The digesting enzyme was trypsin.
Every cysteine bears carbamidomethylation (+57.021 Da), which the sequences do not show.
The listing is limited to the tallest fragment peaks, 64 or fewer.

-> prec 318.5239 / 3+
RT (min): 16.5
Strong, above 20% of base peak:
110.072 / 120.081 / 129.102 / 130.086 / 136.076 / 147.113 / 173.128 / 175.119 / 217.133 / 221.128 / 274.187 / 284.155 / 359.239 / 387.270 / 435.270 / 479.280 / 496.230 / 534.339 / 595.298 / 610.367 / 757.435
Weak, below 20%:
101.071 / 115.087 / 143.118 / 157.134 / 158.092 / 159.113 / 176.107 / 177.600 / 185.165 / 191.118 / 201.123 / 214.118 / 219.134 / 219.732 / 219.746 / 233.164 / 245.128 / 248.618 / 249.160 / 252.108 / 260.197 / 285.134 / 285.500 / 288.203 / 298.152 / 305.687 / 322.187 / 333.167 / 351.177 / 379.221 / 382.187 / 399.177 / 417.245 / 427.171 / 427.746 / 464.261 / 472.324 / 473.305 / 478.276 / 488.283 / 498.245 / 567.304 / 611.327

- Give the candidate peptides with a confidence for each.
  VPFHNVIK 99%

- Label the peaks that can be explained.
  * 110.07 = imm H
* 120.08 = imm F
* 129.10 = y1-H2O
* 130.09 = y1-NH3
* 147.11 = y1
* 260.20 = y2
* 285.50 = y7^3
* 298.15 = b5^2
* 305.69 = y5^2
* 351.18 = internal HNV
* 379.22 = y6^2
* 382.19 = internal PFH
* 399.18 = internal FHN
* 427.75 = y7^2
* 464.26 = internal HNVI
* 473.31 = y4
* 496.23 = internal PFHN
* 498.25 = internal FHNV
* 567.30 = a5
* 595.30 = b5
* 610.37 = y5
* 757.44 = y6